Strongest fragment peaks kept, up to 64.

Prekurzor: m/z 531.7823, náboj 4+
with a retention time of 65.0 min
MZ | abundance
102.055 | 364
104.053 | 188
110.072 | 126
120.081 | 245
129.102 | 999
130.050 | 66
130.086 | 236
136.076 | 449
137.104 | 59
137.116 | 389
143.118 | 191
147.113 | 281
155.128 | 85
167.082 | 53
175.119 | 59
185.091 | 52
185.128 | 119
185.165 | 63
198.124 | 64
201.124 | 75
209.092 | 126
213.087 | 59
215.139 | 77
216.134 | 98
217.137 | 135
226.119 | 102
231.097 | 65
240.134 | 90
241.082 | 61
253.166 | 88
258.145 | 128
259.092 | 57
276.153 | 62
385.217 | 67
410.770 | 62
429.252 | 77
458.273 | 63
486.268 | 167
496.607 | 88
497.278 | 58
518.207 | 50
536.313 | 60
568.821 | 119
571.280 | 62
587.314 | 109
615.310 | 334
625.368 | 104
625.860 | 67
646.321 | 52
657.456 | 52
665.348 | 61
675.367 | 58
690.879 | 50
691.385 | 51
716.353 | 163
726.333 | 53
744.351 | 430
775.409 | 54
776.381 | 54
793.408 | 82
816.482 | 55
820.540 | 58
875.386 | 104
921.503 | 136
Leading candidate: LRDTEEMLSKKQEFLEK - very high
Modifications: none
Elemental formula: C92H154N24O31S
Theoretical neutral mass: 2123.0933 Da
Taxon: Homo sapiens
Neutral mass: 2123.100 Da
Order taken from the database: L1-D3, S9-K10, F14-L15
Marked peaks: 129.10 is y1-H2O | 744.35 is b6 | 102.06 is Imm-E | 615.31 is b5 | 147.11 is y1 | 120.08 is Imm-F | 130.09 is y1-NH3 | 104.05 is Imm-M | 486.27 is b4 | 716.35 is a6 | 921.50 is y7 | 258.15 is y2-H2O | 568.82 is y9^2+ | 587.31 is a5 | 625.37 is y10^2+ | 875.39 is b7 | 253.17 is b2-NH3 | 793.41 is y6 | 385.22 is b3 | 458.27 is a4 | 276.15 is y2 | 665.35 is y5 | 536.31 is y4 | 776.38 is y6-NH3 | 775.41 is y6-H2O | 726.33 is b6-H2O | 691.39 is y11^2+ isotope | 690.88 is y11^2+

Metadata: Biological source: Homo sapiens. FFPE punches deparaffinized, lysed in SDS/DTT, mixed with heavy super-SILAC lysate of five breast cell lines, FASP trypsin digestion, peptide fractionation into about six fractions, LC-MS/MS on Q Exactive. The sample: material: breast tumour tissue (FFPE) spiked with super-SILAC mix. Cleavage enzyme: trypsin. How were the ions fragmented? By HCD.